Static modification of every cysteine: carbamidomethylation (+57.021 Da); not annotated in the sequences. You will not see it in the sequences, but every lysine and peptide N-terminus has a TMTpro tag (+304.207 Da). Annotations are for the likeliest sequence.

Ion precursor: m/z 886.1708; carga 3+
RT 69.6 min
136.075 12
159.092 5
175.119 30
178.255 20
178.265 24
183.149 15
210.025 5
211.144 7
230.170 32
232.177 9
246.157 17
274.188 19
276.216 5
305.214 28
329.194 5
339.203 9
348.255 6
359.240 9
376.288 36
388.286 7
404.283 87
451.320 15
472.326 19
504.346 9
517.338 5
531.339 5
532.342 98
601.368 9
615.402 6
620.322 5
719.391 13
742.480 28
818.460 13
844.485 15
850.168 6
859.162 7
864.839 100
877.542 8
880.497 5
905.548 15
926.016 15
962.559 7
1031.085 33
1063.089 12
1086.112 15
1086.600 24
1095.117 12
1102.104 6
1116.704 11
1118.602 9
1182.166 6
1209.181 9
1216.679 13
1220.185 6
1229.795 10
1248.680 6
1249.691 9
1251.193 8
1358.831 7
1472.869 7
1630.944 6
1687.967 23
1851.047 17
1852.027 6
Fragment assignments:
  136.075 Imm-Y
  175.119 y1
  183.149 internal-PI-CO
  211.144 internal-PI
  246.157 y2
  305.214 intact tag
  339.203 internal-QPI
  359.240 y3
  376.288 a1
  404.283 b1
  472.326 y4
  504.346 a2
  517.338 y6++
  532.342 b2
  601.368 y5
  742.480 b4
  864.839 precursor-CH4SO+++
  877.542 a5
  880.497 precursor-NH3+++
  905.548 b5
  962.559 b6
  1031.085 y16-CH4SO++
  1063.089 y16++
  1116.704 y7-CH4SO
  1118.602 y17-NH3++
  1229.795 y8-CH4SO
  1358.831 y9-CH4SO
  1472.869 y10-CH4SO
  1630.944 y12-CH4SO
  1687.967 y13-CH4SO
Putative peptide: VQPIYGGTNEIM(+15.99)KELIAR (prob. 99%)
Modified residues: oxidation on M12; Molecular formula: C106[13C]14H200N26[15N]4O34S; Mass error: -0.4 ppm; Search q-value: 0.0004; Protein: Long-chain specific acyl-CoA dehydrogenase, mitochondrial (Acadl, P51174); Protein's organism: Mus musculus; Precursor neutral mass: 2655.491 Da; Residues the ladder does not order: P3-I4, G7-M12

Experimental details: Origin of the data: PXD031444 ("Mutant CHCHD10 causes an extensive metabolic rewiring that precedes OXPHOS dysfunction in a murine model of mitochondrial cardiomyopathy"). The sample was taken from Mus musculus. Sample details: material: heart. The enzyme used for digestion was trypsin. Note that the data were acquired on Orbitrap Fusion Lumos with HCD fragmentation.